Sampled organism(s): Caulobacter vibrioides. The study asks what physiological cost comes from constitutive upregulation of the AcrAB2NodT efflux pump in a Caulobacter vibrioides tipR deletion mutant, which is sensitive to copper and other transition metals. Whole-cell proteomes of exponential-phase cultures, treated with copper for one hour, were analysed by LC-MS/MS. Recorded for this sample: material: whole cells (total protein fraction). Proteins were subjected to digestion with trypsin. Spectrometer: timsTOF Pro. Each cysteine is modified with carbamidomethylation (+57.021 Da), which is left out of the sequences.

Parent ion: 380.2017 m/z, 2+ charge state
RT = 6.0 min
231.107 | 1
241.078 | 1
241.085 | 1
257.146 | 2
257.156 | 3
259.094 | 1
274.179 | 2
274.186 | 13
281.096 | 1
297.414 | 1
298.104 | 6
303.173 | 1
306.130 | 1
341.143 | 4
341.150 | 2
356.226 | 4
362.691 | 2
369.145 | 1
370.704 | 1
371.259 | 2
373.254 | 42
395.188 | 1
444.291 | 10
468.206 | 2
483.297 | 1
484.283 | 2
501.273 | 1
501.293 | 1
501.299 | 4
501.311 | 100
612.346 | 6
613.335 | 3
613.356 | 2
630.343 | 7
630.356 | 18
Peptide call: EEGAVVR
P(correct): 0.99
Not ruled out: none in contention
Modifications: none
Chemical formula: C31H54N10O12
Monoisotopic mass: 758.3923 Da
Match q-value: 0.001
Protein's organism: Caulobacter vibrioides
Order taken from the database: V6-R7
Interpreted peaks: 241.085 (b2-H2O+) | 259.094 (b2+) | 274.186 (y2+) | 298.104 (b3-H2O+) | 356.226 (y3-NH3+) | 369.145 (b4-H2O+) | 373.254 (y3+) | 444.291 (y4+) | 468.206 (b5-H2O+) | 484.283 (y5-NH3+) | 501.311 (y5+) | 612.346 (y6-H2O+) | 613.335 (y6-NH3+) | 630.356 (y6+)